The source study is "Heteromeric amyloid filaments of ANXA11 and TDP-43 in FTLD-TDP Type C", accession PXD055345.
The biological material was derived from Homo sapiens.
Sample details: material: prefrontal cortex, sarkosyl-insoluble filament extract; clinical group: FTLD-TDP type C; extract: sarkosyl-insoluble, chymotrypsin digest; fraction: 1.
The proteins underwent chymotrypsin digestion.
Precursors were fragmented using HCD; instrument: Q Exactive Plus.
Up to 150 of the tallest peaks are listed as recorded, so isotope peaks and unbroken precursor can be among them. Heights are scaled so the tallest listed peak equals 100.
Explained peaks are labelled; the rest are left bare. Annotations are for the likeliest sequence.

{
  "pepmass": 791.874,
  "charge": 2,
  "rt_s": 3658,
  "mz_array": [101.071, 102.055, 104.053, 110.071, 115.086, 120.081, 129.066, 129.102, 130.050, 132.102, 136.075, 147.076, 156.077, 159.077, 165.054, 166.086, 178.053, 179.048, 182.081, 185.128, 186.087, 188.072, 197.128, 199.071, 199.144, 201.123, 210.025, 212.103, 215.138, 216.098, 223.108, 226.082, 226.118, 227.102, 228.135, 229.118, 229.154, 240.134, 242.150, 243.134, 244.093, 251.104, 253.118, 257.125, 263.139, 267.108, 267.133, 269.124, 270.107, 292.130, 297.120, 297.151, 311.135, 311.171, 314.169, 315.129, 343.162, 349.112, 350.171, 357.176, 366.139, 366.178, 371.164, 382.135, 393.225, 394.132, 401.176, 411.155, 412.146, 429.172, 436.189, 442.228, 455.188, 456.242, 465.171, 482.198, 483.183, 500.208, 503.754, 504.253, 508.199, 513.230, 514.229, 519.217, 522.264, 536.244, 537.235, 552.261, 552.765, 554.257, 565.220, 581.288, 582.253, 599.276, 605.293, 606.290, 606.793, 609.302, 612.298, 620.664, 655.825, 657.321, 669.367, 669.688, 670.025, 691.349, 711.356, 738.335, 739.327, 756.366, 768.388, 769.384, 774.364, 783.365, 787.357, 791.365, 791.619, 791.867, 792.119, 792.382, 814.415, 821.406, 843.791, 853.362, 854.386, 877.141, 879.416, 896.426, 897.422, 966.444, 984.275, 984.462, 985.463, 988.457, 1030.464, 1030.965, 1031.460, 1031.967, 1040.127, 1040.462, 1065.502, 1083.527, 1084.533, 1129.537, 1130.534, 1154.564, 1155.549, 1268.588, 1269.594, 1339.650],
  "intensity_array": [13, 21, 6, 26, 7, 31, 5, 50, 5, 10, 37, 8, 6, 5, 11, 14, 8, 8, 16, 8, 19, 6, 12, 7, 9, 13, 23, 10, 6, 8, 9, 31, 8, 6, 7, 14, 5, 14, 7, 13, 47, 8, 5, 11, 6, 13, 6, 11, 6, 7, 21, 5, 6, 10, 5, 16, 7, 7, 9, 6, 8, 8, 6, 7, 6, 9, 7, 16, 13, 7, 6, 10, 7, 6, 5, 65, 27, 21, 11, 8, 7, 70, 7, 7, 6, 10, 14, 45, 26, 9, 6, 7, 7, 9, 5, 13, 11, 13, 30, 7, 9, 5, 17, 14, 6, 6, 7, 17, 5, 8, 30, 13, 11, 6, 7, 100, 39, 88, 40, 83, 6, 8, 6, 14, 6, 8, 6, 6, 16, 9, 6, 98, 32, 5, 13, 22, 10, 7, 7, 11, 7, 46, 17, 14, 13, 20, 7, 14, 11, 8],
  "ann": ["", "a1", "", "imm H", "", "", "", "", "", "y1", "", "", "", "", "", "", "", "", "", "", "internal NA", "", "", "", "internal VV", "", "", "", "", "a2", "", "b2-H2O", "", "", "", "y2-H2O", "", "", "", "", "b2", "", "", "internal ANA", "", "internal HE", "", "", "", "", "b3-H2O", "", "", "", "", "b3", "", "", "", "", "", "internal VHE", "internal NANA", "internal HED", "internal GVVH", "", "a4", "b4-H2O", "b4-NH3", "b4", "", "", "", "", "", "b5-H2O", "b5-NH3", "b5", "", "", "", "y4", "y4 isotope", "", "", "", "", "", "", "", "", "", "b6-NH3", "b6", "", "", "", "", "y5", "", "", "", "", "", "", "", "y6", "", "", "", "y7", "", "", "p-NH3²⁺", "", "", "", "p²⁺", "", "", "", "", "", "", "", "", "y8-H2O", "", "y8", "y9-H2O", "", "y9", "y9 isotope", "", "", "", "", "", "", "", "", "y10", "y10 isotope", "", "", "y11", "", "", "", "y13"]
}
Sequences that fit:
  ENANAVSEGVVHEDL: 99%
Monoisotopic mass: 1581.7271 Da; Share of listed intensity explained: 41%; Bond coverage: 11 of 14; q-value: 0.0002; Measured neutral mass: 1581.733 Da